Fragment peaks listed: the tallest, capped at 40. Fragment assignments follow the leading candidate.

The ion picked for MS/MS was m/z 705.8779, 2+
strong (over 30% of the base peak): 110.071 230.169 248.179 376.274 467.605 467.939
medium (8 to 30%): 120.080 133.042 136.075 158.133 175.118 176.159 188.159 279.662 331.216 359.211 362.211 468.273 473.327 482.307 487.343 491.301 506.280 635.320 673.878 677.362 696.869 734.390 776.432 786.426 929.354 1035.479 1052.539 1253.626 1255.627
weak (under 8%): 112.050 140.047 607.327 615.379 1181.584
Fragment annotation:
* 376.274 = y1
* 491.301 = y2
* 677.362 = y4
* 776.432 = y5
* 1052.539 = y7
* 359.211 = b1
* 506.280 = b2
* 635.320 = b3
* 734.390 = b4
* 1035.479 = b7
* 331.216 = a1
* 607.327 = a3
* 696.869 = precursor-H2O 2+
* 120.080 = immonium F
* 230.169 = cleaved tag
Match: [TMT6plex]-EFEVGEDK[TMT6plex]
ID confidence: secure, 99%
PTMs: a TMT 6/10/11-plex tag on the N-terminus and a TMT 6/10/11-plex tag on K8; Share of listed intensity explained: 43%; Backbone bonds with an ion: 6 of 7; Observed mass: 1409.741 Da; Residues whose order the peaks leave open: G5-E6

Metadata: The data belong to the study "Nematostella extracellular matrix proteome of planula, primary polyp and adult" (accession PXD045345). The sample analysed here came from Nematostella vectensis. Recorded for this sample: material: decellularized mesoglea (extracellular matrix). Digested with trypsin. Mass spectrometer: Q Exactive.